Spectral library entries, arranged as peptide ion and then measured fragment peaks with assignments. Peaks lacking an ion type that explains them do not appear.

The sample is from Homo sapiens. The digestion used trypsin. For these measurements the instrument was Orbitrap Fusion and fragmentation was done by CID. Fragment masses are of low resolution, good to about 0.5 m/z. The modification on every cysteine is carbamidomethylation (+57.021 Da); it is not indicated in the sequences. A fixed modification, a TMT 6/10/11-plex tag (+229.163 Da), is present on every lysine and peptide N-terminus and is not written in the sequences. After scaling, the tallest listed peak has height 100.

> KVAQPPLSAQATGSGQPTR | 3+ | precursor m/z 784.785
373.3, 8 [y3]
379.6, 26 [b3 2+]
443.7, 100 [b4 2+]
597.4, 50 [b7 2+]
667.4, 35 [b9-NH3 2+ or b9-H2O 2+]
676.7, 33 [y14-H2O 2+]
685.2, 10 [y7-NH3]
686.5, 15 [b2]
687.7, 8 [b2 isotope]
702.3, 20 [y7]
757.4, 18 [b3]
775.4, 11 [b11 2+]
803.3, 24 [y8]
874.3, 22 [y9]
885.4, 82 [b4]
990.7, 11 [b16 2+]
1002.2, 11 [y10]
1073.3, 8 [y11]
1467.7, 10 [y15]
Confidence: confident

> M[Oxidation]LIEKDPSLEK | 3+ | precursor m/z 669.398
603.0, 100 [b6 2+]
637.9, 10 [y7 2+]
642.4, 13 [b7-H2O 2+]
651.6, 6 [b7 2+]
802.4, 66 [y5]
815.6, 8 [y10 2+]
Confidence: fairly confident

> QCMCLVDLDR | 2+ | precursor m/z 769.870
358.2, 18 [b1]
403.3, 100 [y3]
518.2, 29 [y4 or b2]
649.2, 23 [b3]
730.4, 21 [y6]
809.1, 32 [b4]
890.2, 15 [y7]
922.3, 54 [b5]
1021.4, 82 [y8]
1364.4, 96 [b9]
1365.4, 25 [b9 isotope]
Confidence: confident

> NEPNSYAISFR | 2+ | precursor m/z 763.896
316.2, 7 [a1]
344.3, 32 [b1]
392.2, 6 [y3-NH3]
409.3, 7 [y3]
445.3, 38 [a2]
473.3, 79 [b2]
474.3, 24 [b2 isotope]
593.4, 7 [y5]
684.3, 11 [b4]
754.4, 7 [b5-NH3]
755.7, 100 [p-NH3 2+]
771.3, 8 [b5]
934.2, 9 [b6]
1005.3, 21 [b7]
1054.3, 58 [y9]
1335.5, 10 [b10-NH3]
1352.5, 5 [b10]
Confidence: confident